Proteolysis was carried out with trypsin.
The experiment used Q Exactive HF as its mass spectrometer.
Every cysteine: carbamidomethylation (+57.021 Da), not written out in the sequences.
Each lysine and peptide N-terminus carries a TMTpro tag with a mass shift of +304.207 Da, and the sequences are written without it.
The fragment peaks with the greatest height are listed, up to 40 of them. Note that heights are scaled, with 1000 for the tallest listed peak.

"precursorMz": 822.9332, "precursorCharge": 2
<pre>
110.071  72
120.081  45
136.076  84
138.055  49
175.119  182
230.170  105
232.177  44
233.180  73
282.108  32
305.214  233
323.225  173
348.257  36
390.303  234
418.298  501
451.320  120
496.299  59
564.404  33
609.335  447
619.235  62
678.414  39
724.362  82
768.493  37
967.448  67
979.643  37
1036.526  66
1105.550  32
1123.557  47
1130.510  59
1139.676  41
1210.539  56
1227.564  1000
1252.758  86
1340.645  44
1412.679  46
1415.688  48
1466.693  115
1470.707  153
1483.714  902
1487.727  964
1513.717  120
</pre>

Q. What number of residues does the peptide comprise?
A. A total of 11 residues.

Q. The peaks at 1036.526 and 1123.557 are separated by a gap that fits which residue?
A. The gap amounts to 87.031; the matching residue is serine (S) at residue mass 87.032.

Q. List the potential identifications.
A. {"LPYNEDSYLAR": "99%"}

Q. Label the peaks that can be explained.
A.
mz,ion
136.076,imm. Y
175.119,y1+
305.214,cleaved tag
390.303,a1+
418.298,b1+
609.335,y5+
619.235,int PYNED
678.414,b3+
724.362,y6+
967.448,y8+
1036.526,b6+
1105.550,b7-H2O+
1123.557,b7+
1130.510,y9+
1210.539,y10-NH3+
1227.564,y10+

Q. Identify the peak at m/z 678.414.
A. m/z 678.414 is identified as b3+, representing the first 3 residues (LPY), charge 1+.

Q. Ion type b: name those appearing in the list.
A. b1, b3, b6 and b7.

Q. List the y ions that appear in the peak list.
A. y1, y5, y6, y8, y9 and y10.

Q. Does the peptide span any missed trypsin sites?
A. Missed sites: 0.